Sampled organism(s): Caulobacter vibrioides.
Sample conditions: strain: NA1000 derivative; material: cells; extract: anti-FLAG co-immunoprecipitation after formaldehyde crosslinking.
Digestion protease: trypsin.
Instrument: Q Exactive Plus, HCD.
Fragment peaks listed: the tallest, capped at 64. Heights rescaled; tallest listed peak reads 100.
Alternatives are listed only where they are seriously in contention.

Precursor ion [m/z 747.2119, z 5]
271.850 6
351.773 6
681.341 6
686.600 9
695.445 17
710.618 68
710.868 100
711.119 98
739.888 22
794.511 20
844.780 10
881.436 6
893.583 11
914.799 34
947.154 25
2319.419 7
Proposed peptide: VVSKAPLVVPPDYALRPPAPGEPRPQELQPESAAR, probability 60%; alternatively something unlisted, probability 40%
Observed mass: 3731.023 Da
Annotation:
b7+	695.445
y13++	739.888
b8+	794.511
y16++	881.436
b9+	893.583
y25+++	914.799
y26+++	947.154